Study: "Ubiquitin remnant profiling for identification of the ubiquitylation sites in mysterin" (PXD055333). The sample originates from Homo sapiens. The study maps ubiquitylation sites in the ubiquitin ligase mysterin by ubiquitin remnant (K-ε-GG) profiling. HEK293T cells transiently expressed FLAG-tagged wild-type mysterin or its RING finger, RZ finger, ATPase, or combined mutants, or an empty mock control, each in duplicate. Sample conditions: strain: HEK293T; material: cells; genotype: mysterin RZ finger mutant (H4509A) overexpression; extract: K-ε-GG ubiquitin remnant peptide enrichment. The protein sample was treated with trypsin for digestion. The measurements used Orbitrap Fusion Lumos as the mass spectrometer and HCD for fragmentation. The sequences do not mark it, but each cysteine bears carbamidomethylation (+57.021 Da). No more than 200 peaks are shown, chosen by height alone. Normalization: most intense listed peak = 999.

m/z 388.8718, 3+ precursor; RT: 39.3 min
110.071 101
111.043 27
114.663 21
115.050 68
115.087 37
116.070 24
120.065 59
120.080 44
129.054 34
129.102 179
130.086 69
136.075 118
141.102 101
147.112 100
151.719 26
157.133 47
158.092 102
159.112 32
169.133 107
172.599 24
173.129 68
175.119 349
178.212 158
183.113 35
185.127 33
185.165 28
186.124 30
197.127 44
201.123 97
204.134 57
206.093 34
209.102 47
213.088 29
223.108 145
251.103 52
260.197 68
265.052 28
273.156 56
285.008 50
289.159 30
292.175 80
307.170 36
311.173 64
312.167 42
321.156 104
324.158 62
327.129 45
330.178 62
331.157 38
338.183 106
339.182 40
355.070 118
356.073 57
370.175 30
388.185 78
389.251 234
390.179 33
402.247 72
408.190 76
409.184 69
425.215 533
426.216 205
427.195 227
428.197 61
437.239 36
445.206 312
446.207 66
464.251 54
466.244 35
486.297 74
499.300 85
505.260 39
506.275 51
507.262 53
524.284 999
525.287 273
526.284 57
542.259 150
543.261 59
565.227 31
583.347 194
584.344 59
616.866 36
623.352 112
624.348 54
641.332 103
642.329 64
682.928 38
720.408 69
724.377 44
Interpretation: K[GG]SDPVVSYR [0.99]
Modified residues: a diglycine remnant of ubiquitin on K1; Mass error: +0.1 ppm; Intensity explained: 56%; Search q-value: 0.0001; Protein: Elongation factor 2 (EEF2, P13639)
Peak identities: 175.119 y(1), 338.183 y(2), 425.215 y(3), 524.284 y(4), 623.352 y(5), 720.408 y(6), 330.178 b(2), 445.206 b(3), 223.108 b(3)^2, 542.259 b(4), 641.332 b(5), 158.092 y(1)-NH3, 321.156 y(2)-NH3, 408.190 y(3)-NH3, 506.275 y(4)-H2O, 507.262 y(4)-NH3, 312.167 b(2)-H2O, 427.195 b(3)-H2O, 169.133 PV-CO internal, 197.127 PV internal, 213.088 DP internal, 251.103 SY internal, 136.075 Y immonium, 426.216 y(3) 13C, 428.197 b(3)-H2O 13C, 446.207 b(3) 13C, 525.287 y(4) 13C, 543.261 b(4) 13C, 642.329 b(5) 13C